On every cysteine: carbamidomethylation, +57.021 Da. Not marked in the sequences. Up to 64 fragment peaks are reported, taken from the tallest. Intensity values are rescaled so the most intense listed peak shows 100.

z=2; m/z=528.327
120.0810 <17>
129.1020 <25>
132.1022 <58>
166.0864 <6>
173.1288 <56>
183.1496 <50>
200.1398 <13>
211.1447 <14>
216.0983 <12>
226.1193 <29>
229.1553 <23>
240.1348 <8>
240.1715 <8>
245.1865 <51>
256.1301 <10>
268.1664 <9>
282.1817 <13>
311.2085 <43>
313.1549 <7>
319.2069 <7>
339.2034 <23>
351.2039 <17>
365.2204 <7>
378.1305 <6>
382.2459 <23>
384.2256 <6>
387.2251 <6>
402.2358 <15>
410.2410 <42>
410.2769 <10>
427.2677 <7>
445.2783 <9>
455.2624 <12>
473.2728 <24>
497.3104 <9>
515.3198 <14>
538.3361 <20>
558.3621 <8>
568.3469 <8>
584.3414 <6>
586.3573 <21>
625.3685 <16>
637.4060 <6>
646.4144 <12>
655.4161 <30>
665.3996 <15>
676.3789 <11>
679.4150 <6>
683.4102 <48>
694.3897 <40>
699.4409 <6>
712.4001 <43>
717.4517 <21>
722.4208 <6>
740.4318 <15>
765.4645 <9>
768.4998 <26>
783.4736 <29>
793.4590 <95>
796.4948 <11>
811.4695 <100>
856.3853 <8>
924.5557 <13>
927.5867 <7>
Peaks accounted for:
132.1022 → y1 +L
245.1865 → y2 +I
646.4144 → y6
717.4517 → y7 +A
927.5867 → y9 +PI
226.1193 → b3 +AGP
339.2034 → b4 +I
410.2410 → b5 +A
538.3361 → b6 +K
625.3685 → b7 +S
712.4001 → b8 +S
811.4695 → b9 +V
924.5557 → b10 +I
699.4409 → y7-H2O
694.3897 → b8-H2O
793.4590 → b9-H2O
311.2085 → a4
382.2459 → a5
783.4736 → a9
183.1496 → internal PI-CO
200.1398 → internal AK
211.1447 → internal PI
268.1664 → internal GPI
282.1817 → internal PIA
387.2251 → internal SSVI
402.2358 → internal KSSV
410.2769 → internal PIAK
497.3104 → internal PIAKS
584.3414 → internal PIAKSS
Peptide: AGPIAKSSVIL
Confidence: very high
Other possibilities: none
PTMs: none | Matched intensity: 62% | Order taken from the database: A1-G2

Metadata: The sample was taken from Caenorhabditis elegans. Experimental condition: strain: syp-4::ha(ie29); gfp::cosa-1(meIs8); genotype: HA-tagged SYP-4, GFP-tagged COSA-1; material: meiotic nuclei from germline; time: young adult (48 hours after L1); medium: peptone-enriched nematode growth medium with E. coli OP50; treatment: bait: anti-HA antibody (SYP-4::HA); extract: anti-HA immunoprecipitation, in-gel digestion. Digestion protease: chymotrypsin.